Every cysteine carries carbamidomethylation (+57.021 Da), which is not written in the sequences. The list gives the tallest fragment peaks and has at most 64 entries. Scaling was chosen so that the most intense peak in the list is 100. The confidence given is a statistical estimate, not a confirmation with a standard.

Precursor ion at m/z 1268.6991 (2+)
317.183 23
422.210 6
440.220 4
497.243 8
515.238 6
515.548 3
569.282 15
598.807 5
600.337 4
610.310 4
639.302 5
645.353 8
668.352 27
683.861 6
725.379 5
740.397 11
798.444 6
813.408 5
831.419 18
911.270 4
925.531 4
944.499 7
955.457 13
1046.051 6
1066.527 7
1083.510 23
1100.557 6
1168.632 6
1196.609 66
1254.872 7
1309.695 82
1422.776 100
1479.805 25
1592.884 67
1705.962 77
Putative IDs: {"LGHNFVGTEQILLGLIGEGT[Formyl]GIAAK": "50%", "other": "50%"}
Observed mass: 2535.384 Da
Fragment assignments: 422.210 [b4] | 569.282 [b5] | 645.353 [y7] | 668.352 [b6] | 725.379 [b7] | 740.397 [b14^2] | 813.408 [y9-18] | 831.419 [y9] | 944.499 [y10] | 955.457 [b9] | 1083.510 [b10] | 1196.609 [b11] | 1309.695 [b12] | 1422.776 [b13] | 1479.805 [b14] | 1592.884 [b15] | 1705.962 [b16]

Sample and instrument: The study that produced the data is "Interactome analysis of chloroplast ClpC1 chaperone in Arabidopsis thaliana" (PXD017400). The specimen is from Arabidopsis thaliana. Conditions of this sample: material: rosette leaf, StrepTactin affinity eluate. Cleaved with trypsin. Tandem mass spectra were obtained on Q Exactive.